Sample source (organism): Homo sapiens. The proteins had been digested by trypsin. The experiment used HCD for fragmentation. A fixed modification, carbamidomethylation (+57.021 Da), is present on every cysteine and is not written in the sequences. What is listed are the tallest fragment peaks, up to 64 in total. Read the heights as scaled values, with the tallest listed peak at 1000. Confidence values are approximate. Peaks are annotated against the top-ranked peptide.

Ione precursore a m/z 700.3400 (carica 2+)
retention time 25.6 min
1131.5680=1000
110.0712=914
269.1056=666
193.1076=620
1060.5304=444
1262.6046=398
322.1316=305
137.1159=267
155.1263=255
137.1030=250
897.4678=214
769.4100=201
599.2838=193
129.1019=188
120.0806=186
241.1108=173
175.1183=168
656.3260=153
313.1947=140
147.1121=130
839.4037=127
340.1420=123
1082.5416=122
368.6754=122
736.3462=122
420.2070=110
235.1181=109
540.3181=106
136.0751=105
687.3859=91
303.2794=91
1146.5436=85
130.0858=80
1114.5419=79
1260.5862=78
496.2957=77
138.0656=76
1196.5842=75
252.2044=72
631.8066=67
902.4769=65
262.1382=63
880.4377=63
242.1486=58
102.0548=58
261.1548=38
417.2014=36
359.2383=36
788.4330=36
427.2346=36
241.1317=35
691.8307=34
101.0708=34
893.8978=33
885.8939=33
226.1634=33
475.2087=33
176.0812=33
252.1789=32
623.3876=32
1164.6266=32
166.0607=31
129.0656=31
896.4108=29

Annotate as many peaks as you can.
175.1183 → y1 +R
359.2383 → y3 +AL
496.2957 → y4 +H
656.3260 → y5 +C
769.4100 → y6 +L
897.4678 → y7 +Q
1060.5304 → y8 +Y
1131.5680 → y9 +A
1262.6046 → y10 +M
631.8066 → y10++
269.1056 → b2 +HM
340.1420 → b3 +A
880.4377 → y7-NH3
1114.5419 → y9-NH3
322.1316 → b3-H2O
241.1108 → a2
242.1486 → internal QL
101.0708 → imm Q
110.0712 → imm H
136.0751 → imm Y

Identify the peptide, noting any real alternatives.
HMAYQLCHALR
Conf.: 0.99